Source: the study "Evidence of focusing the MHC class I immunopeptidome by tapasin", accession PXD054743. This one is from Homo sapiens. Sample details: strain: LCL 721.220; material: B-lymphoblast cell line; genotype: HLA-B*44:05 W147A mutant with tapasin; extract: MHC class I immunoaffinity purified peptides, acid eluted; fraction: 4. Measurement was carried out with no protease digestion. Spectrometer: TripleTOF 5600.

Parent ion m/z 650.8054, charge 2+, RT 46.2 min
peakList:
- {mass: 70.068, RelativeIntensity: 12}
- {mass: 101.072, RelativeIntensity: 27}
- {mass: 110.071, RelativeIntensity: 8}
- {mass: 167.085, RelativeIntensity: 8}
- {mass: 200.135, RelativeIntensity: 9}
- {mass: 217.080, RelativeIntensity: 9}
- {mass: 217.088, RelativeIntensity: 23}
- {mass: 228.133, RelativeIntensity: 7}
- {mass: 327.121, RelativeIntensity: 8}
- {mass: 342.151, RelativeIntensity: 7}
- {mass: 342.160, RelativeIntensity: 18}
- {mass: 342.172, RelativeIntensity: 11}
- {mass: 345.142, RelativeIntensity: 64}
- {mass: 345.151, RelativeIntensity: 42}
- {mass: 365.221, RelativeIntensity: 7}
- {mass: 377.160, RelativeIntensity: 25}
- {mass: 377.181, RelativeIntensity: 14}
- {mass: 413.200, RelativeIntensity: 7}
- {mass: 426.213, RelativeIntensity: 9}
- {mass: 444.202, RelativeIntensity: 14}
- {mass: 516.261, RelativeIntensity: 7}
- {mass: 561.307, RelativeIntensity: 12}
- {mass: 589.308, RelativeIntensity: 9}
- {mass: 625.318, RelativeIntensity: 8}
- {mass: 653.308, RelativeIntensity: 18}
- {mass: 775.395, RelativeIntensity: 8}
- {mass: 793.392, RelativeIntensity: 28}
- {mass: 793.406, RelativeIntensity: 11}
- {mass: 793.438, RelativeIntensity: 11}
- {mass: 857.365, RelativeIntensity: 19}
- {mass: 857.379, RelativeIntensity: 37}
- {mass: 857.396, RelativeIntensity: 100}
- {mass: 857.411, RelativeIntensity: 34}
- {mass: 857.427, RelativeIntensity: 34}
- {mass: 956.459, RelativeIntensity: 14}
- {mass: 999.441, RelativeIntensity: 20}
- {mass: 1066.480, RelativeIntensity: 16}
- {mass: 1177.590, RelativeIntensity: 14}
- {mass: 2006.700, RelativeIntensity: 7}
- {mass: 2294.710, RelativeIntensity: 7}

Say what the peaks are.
{"y2": 342.160, "y3": 413.200, "y7": 857.396, "y8": 956.459, "b2": 217.080, "b3": 345.142, "b4": 444.202, "y7-64": 793.392, "y9-18": 1066.480, "b3-18": 327.121, "b4-18": 426.213, "PLM[Oxidation]SAH internal": 653.308, "imm P": 70.068, "imm Q": 101.072, "imm H": 110.071}

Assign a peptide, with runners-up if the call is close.
- SEQVPLM[Oxidation]SAHW: 0.99

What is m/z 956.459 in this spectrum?
The ion at m/z 956.459 is y8, corresponding to the last 8 residues (VPLMSAHW), charge 1+.

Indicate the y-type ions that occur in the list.
y2, y3, y7 and y8.

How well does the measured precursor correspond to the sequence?
m/z calculated: 650.8032. Resulting error: +3.4 ppm.